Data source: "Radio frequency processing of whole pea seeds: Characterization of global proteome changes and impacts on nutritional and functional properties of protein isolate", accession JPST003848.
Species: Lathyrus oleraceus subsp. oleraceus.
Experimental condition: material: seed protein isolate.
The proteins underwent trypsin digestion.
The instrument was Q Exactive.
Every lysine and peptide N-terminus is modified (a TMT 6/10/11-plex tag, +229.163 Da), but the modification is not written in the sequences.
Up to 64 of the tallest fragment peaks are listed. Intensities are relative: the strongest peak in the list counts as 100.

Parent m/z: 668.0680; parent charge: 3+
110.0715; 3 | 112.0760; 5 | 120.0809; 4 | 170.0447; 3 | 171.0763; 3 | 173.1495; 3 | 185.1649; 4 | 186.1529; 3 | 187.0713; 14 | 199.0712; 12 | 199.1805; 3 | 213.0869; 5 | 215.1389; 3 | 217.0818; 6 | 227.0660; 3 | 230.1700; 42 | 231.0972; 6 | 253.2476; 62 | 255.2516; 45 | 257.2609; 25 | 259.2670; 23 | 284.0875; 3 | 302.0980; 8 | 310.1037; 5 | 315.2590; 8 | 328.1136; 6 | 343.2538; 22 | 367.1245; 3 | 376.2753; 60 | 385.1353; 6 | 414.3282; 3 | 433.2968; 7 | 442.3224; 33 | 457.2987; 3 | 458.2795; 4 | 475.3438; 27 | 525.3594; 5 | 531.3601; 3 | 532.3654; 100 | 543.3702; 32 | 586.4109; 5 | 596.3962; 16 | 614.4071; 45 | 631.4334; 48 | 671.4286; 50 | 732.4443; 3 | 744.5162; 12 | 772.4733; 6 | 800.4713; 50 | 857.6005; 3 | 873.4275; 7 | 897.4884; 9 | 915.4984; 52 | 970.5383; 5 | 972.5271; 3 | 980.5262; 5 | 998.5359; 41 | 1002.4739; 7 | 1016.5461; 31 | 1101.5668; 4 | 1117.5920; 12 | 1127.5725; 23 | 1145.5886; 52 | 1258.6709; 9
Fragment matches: GE internal 187.0713, DT-H2O internal 199.0712, TE-H2O internal 213.0869, DT internal 217.0818, whole tag 230.1700, TE internal 231.0972, GED-H2O internal 284.0875, GED internal 302.0980, a1 315.2590, b1 343.2538, y1 376.2753, a2 414.3282, b2 442.3224, y2 475.3438, b3-H2O 525.3594, y3 532.3654, b3 543.3702, a4 586.4109, b4-H2O 596.3962, b4 614.4071, y4 631.4334, b5 671.4286, y5 744.5162, a6 772.4733, b6 800.4713, y6 857.6005, b7-H2O 897.4884, b7 915.4984, b8-H2O 998.5359, b8 1016.5461, a9 1117.5920, b9-H2O 1127.5725, b9 1145.5886, b10 1258.6709
Assignment: LVTAGEDTELLVGVK
Assignment confidence: very strong
Mods: only the fixed ones
Formula: C84[13C]8H158N18[15N]2O28
Calculated monoisotopic mass: 2001.1764 Da
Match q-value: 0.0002
From protein: Translocon-associated protein subunit alpha (KIW84_074067, A0A9D4VRR0)
Location: 77-91
Taxon: Pisum sativum
Precursor neutral mass: 2001.182 Da